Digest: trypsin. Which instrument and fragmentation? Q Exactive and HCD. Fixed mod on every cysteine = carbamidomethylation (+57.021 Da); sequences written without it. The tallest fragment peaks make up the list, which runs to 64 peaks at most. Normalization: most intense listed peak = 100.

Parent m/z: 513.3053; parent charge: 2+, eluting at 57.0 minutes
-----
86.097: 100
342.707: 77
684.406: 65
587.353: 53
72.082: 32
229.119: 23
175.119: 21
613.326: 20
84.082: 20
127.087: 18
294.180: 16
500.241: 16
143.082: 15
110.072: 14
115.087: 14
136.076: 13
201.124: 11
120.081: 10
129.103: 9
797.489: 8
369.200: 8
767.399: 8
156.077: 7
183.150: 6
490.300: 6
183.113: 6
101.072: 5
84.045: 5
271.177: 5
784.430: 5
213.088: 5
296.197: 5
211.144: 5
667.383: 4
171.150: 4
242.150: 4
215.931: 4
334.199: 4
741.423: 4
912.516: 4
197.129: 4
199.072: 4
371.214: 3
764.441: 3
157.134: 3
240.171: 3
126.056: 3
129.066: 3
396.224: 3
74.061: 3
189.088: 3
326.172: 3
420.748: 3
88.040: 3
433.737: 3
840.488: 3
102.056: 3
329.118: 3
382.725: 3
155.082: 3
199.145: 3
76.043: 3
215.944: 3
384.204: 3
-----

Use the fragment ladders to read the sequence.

Precursor at m/z 513.3053 and 2+, hence neutral mass 1024.596 Da.

y ladder, read from the C-terminal end, beginning with water plus a proton (19.018):
y1 175.119: +156.101 = R
y(n) 490.300: +315.181 = a gap (residues unknown)
y(n) 587.353: +97.053 = P
y(n) 684.406: +97.053 = P
y(n) 797.489: +113.083 = L/I
y(n) 912.516: +115.027 = D
From the end of the y ladder to the whole peptide (MH+): 113.09 = L/I

These singly charged ions give only part of the sequence: LDLPP[gap 315.181]R. Read L as L or I.

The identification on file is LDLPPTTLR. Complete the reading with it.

- TTL: calculated 315.179, observed 315.181
Peptide mass: 1024.592 Da (calculated).

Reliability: 99%
Labelled peaks:
| m/z | ion |
|---|---|
| 74.061 | imm(T) |
| 86.097 | imm(L/I) |
| 88.040 | imm(D) |
| 175.119 | y1+ |
| 183.150 | internal-LP-CO |
| 201.124 | a2+ |
| 211.144 | internal-LP |
| 229.119 | b2+ |
| 271.177 | y2-NH3+ |
| 294.180 | y5++ |
| 326.172 | internal-DLP |
| 342.707 | y6++ |
| 490.300 | y4+ |
| 587.353 | y5+ |
| 667.383 | y6-NH3+ |
| 684.406 | y6+ |
| 797.489 | y7+ |
| 912.516 | y8+ |